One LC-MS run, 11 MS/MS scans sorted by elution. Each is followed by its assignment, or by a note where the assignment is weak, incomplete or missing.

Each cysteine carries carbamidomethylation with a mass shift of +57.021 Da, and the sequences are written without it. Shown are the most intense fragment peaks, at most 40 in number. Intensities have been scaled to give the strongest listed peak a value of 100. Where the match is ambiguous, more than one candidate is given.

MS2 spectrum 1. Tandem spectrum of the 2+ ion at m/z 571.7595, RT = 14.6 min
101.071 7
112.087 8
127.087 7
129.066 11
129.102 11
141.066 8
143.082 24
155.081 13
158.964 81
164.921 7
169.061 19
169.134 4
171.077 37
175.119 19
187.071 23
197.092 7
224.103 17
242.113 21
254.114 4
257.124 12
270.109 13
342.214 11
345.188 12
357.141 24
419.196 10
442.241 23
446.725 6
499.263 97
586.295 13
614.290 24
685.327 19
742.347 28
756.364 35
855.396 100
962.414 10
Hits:
  EGTP(ox)GADGPP(ox)GR 75%
Peak annotations:
ion	m/z
GA-CO internal	101.07
imm. R-NH3	112.09
GP-CO internal	127.09
GA internal	129.07
P(ox)G-CO internal	143.08
GP internal	155.08
b_2-H2O	169.06
P(ox)G internal	171.08
y_1	175.12
b_2	187.07
P(ox)GA internal	242.11
b_3-H2O	270.11
y_3	345.19
P(ox)GAD internal	357.14
y_9-H2O^2	419.20
y_4	442.24
y_5	499.26
y_6	614.29
y_7	685.33
y_8	742.35
y_9	855.40

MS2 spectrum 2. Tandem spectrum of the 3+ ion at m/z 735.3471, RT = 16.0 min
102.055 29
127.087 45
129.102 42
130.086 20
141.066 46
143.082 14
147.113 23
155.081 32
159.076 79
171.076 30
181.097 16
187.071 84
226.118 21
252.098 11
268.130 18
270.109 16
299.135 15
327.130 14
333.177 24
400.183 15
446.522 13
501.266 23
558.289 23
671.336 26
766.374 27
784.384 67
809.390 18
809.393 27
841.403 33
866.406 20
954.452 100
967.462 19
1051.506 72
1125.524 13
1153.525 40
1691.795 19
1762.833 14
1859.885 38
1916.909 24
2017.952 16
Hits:
  GETGPAGRP(ox)GEAGPP(ox)GP(ox)P(ox)GPAGEK 65%
Peak annotations:
ion	m/z
imm. E	102.06
GP-CO internal	127.09
y_1-H2O	129.10
y_1-NH3	130.09
P(ox)G-CO internal	143.08
y_1	147.11
GP internal	155.08
a_2	159.08
P(ox)G internal	171.08
b_2	187.07
GPA internal	226.12
GPP(ox) internal	268.13
b_3-H2O	270.11
b_4-H2O	327.13
y_3	333.18
y_5	501.27
y_6	558.29
y_7	671.34
y_8-H2O	766.37
y_8	784.38
y_9	841.40
y_10	954.45
y_11	1051.51
a_13	1125.52
b_13	1153.53
y_18	1691.80
y_19	1762.83
y_20	1859.89
y_21	1916.91
y_22	2017.95

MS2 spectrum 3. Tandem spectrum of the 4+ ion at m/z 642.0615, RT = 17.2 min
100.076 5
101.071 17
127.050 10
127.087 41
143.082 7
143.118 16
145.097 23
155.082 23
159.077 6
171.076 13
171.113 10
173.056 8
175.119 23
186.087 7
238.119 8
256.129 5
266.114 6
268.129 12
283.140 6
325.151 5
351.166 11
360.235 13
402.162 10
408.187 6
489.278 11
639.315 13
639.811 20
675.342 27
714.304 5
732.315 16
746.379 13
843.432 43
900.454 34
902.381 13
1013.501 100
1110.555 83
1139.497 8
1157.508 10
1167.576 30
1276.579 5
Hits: unassigned

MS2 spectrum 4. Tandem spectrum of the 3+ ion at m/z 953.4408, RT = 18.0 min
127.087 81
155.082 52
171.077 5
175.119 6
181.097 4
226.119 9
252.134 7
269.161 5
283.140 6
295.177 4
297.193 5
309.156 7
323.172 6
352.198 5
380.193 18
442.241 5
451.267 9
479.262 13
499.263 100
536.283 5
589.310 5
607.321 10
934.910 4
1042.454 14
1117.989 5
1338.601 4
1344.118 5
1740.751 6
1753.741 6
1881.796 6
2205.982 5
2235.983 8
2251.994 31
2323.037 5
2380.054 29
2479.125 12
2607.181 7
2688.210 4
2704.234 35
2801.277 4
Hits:
  GPPGAVGAP(ox)GVNGAP(ox)GEAGRDGNP(ox)GSDGPP(ox)GR 35%
Peak annotations:
ion	m/z
a_2	127.09
b_2	155.08
P(ox)G internal	171.08
y_1	175.12
PGA internal	226.12
b_3	252.13
b_4	309.16
PPGA internal	323.17
a_5	352.20
b_5	380.19
y_4	442.24
a_6	451.27
b_6	479.26
y_5	499.26
b_7	536.28
b_8-H2O	589.31
b_8	607.32
y_20^2	934.91
y_11	1042.45
y_24-NH3^2	1117.99
y_30-NH3^2	1344.12
y_18	1740.75
y_24	2251.99
y_25	2323.04
y_26	2380.05
y_27	2479.13
y_29	2607.18
y_30	2704.23
y_31	2801.28

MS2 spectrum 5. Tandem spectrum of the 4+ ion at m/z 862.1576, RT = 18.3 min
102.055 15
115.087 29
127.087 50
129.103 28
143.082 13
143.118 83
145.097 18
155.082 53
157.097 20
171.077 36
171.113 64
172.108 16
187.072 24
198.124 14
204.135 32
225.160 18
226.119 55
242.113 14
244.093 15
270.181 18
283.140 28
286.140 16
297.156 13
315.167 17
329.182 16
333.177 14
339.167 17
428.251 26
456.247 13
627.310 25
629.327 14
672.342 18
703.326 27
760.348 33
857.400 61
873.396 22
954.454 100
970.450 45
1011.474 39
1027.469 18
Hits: unknown

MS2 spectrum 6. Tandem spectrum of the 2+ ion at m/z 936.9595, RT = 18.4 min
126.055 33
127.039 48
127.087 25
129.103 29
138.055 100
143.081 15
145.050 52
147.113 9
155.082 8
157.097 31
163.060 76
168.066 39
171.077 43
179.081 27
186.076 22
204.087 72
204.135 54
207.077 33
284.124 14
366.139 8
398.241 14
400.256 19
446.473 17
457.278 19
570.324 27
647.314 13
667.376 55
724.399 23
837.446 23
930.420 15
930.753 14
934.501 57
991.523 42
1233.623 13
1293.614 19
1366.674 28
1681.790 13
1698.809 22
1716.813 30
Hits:
  VGP(ox)P(ox)GP(ox)SGNAGPP(ox)GPP(ox)GPVGK 70%
Peak annotations:
ion	m/z
a_2	129.10
y_1	147.11
b_2	157.10
y_2	204.14
GP(ox)P(ox) internal	284.12
y_4	400.26
y_5	457.28
y_6	570.32
y_7	667.38
y_8	724.40
y_9	837.45
y_10	934.50
y_11	991.52
y_14	1233.62
y_19-H2O	1698.81
y_19	1716.81

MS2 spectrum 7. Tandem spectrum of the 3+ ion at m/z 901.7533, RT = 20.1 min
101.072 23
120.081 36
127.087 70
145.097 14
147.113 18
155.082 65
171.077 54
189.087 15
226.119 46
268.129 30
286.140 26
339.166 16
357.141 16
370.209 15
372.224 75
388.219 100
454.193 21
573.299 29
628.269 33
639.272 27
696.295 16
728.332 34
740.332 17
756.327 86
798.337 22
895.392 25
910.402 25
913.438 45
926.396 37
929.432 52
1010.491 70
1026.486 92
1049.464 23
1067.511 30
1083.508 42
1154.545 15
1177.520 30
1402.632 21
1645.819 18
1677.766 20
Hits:
  GAP(ox)GDRGEP(ox)GPPGPAGFAGPP(ox)GADGQP(ox)GAK 25%
  GAP(ox)GDRGEPGPP(ox)GPAGFAGPP(ox)GADGQP(ox)GAK 10%
Same sequence; the site is what is uncertain.
Peak annotations, taking the likeliest candidate:
ion	m/z
a_2	101.07
imm. F	120.08
GP-CO internal	127.09
y_1	147.11
GP internal	155.08
P(ox)G internal	171.08
GPA internal	226.12
P(ox)GP internal	268.13
AGPP(ox) internal	339.17
AP(ox)GD internal	357.14
y_4-H2O	370.21
y_4	388.22
PP(ox)GAD internal	454.19
y_6	573.30
P(ox)GDRGE internal	628.27
a_8	728.33
b_8	756.33
b_10	926.40
y_10	929.43
y_11	1026.49
y_12	1083.51
y_13	1154.55
b_13	1177.52
b_16	1402.63
b_19	1677.77

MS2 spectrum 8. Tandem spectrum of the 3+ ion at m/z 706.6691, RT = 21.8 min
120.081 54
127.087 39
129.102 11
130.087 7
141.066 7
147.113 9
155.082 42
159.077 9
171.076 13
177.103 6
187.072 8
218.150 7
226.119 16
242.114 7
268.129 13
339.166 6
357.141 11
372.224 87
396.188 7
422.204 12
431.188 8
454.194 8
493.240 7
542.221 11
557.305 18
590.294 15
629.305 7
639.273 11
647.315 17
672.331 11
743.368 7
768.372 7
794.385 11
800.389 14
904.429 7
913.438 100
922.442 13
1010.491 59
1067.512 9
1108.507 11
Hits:
  GEP(ox)GPPGPAGFAGPP(ox)GADGQPGAK 35%
Peak annotations:
ion	m/z
imm. F	120.08
GP-CO internal	127.09
y_1-H2O	129.10
y_1-NH3	130.09
y_1	147.11
GP internal	155.08
a_2	159.08
P(ox)G internal	171.08
b_2	187.07
y_2	218.15
QP internal	226.12
P(ox)GA internal	242.11
P(ox)GP internal	268.13
AGPP(ox) internal	339.17
b_4	357.14
y_4	372.22
P(ox)GPPG internal	422.20
b_5	454.19
P(ox)GADGQ internal	542.22
y_6	557.31
y_7	672.33
y_8	743.37
y_9	800.39
y_10	913.44
y_11	1010.49
y_12	1067.51
b_13	1108.51

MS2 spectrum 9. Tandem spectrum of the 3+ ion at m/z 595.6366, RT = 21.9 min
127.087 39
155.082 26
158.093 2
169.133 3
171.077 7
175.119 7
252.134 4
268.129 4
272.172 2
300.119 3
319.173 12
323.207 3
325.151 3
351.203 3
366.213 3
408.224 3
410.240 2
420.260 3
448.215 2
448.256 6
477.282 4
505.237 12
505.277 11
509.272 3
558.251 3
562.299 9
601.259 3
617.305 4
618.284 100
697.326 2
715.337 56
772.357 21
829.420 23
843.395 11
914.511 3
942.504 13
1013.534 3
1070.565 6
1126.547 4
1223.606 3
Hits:
  GPPGPVGPP(ox)GLAGPP(ox)GESGR 70%
Peak annotations:
ion	m/z
a_2	127.09
b_2	155.08
y_1-NH3	158.09
P(ox)G internal	171.08
y_1	175.12
b_3	252.13
GPP(ox) internal	268.13
P(ox)GE internal	300.12
y_3	319.17
GPP(ox)G internal	325.15
PGPV internal	351.20
PGPVG internal	408.22
y_4	448.22
PPGPV internal	448.26
a_6	477.28
y_5	505.24
b_6	505.28
PP(ox)GLAG internal	509.27
b_7	562.30
y_6-NH3	601.26
y_6	618.28
y_7-H2O	697.33
y_7	715.34
y_8	772.36
b_10	829.42
y_9	843.40
a_11	914.51
b_11	942.50
b_12	1013.53
b_13	1070.57
y_12	1126.55
y_13	1223.61

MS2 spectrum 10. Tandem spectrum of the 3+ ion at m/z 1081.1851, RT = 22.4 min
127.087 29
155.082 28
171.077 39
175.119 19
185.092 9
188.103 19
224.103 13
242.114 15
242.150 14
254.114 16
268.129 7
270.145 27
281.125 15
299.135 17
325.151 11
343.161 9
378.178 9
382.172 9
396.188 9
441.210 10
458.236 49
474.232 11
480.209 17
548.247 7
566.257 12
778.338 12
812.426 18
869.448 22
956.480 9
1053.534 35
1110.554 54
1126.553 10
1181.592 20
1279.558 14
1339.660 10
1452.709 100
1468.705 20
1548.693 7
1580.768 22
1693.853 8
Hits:
  GPSGPP(ox)GP(ox)DGNKGEP(ox)GVLGAP(ox)GTAGPSGPSGLPGER 70%
Peak annotations:
ion	m/z
a_2	127.09
b_2	155.08
P(ox)G internal	171.08
y_1	175.12
PS internal	185.09
b_3-H2O	224.10
b_3	242.11
LGA internal	242.15
GPP(ox) internal	268.13
P(ox)GV internal	270.15
b_4-H2O	281.13
b_4	299.14
GPP(ox)G internal	325.15
AP(ox)GT internal	343.16
b_5-H2O	378.18
b_5	396.19
y_4-NH3	441.21
y_4	458.24
b_7-H2O	548.25
b_7	566.26
y_8	812.43
y_9	869.45
y_10	956.48
y_11	1053.53
y_12	1110.55
y_13	1181.59
b_14	1279.56
y_15	1339.66
y_16	1452.71
b_17	1548.69
y_18	1580.77
y_19	1693.85

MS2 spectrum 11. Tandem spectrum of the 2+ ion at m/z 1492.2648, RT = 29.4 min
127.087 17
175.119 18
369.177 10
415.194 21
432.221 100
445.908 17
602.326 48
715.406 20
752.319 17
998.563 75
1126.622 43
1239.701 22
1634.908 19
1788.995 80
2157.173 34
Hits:
  GPSGEP(ox)GTAGPP(ox)GTPGPQGLLGAP(ox)GILGLP(ox)GSR 35%
Peak annotations:
ion	m/z
a_2	127.09
y_1	175.12
PP(ox)GT internal	369.18
y_4-NH3	415.19
y_4	432.22
y_6	602.33
y_7	715.41
b_9-H2O	752.32
y_10	998.56
y_12	1126.62
y_13	1239.70
y_17	1634.91
y_19	1789.00
y_23	2157.17

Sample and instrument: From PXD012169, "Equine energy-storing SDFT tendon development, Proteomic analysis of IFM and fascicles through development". This sample is of Equus caballus origin. The protease here was trypsin. Spectra were acquired on Q Exactive.